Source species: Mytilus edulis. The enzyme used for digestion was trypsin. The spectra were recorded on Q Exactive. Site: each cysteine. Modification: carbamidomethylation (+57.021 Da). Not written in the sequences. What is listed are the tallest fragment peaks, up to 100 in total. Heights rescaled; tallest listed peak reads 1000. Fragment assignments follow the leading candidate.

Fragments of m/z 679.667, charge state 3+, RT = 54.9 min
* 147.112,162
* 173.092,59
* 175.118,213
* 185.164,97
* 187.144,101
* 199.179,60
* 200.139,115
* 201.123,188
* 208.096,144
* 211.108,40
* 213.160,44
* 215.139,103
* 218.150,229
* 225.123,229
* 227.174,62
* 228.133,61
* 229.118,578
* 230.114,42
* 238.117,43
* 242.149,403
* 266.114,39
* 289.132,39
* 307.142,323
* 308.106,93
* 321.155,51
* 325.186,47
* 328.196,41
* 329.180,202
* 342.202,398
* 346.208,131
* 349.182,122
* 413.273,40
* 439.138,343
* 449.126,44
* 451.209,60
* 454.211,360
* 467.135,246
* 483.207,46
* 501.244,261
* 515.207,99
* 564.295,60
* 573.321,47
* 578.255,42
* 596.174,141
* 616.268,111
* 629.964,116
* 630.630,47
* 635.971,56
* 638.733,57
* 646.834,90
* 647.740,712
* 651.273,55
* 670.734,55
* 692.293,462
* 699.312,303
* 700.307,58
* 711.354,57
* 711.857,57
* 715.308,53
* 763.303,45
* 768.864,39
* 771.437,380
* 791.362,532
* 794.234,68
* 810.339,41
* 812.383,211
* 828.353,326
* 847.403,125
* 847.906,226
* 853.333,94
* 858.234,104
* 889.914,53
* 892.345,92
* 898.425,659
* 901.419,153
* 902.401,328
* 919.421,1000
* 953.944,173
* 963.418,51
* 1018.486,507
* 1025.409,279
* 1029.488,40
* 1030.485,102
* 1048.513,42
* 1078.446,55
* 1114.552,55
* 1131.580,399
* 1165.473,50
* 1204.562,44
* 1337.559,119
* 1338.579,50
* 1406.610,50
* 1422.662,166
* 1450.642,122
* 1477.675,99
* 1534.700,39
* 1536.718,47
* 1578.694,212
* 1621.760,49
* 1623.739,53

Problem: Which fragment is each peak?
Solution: 147.11 (y1 +K); 218.15 (y2 +A); 346.21 (y3 +Q); 771.44 (y7); 646.83 (y11^2); 711.35 (y12^2 +E); 1536.72 (y13 +D); 768.86 (y13^2); 1623.74 (y14 +S); 812.38 (y14^2); 847.91 (y15^2 +A); 898.43 (y16^2 +T); 242.15 (b2 +LQ); 1578.69 (b14); 200.14 (y2-H2O); 201.12 (y2-NH3); 328.20 (y3-H2O); 329.18 (y3-NH3); 889.91 (y16-NH3^2); 953.94 (y17-NH3^2); 225.12 (b2-NH3); 325.19 (b3-H2O); 901.42 (b16-H2O^2); 711.86 (y12^2 13C)

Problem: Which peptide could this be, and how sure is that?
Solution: LQTASDESYRDPTNLQAK 99%
Further peaks fit a co-eluting peptide: VELVQVNNDSSR, charge 2, m/z 680.35; its peaks: 175.12 (y1); 229.12 (b2); 342.20 (b3); 349.18 (y3); 578.26 (y5); 692.29 (y6); 791.36 (y7); 919.42 (y8); 1018.49 (y9); 1131.58 (y10)